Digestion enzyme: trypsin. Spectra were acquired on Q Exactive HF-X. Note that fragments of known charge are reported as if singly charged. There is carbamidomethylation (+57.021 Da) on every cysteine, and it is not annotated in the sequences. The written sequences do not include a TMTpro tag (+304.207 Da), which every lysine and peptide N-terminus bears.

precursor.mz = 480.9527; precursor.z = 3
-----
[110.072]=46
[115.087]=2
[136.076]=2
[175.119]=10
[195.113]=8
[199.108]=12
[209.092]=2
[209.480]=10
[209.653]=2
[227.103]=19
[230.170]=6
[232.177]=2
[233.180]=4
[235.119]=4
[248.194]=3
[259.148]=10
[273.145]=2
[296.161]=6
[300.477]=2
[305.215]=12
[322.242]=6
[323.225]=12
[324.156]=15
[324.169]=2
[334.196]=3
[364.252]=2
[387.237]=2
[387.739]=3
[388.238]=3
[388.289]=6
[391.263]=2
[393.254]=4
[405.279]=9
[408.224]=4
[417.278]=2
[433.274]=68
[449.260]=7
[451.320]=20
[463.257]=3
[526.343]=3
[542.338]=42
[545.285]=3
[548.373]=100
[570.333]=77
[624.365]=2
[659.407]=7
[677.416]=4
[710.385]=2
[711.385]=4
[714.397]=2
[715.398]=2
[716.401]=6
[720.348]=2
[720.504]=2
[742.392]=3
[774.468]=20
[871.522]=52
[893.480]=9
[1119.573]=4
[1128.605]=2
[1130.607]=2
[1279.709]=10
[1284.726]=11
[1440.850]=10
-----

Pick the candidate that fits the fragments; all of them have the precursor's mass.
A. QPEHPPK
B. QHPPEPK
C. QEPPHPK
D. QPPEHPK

B
A count of matched b and y ions gives 5 for A, 10 for B, 4 for C and 4 for D.

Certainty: 99%
Ions assigned: 451.32 y1; 548.37 y2; 677.42 y3; 774.47 y4; 387.74 y4²⁺; 871.52 y5; 433.27 b1; 570.33 b2; 334.20 b3²⁺; 893.48 b5; 659.41 y3-H2O; 405.28 a1; 542.34 a2; 1440.85 precursor; 195.11 int. PP; 199.11 int. PE-CO; 209.09 int. PE-H2O; 227.10 int. PE; 235.12 int. HP; 324.16 int. PPE; 110.07 immonium H; 305.22 intact tag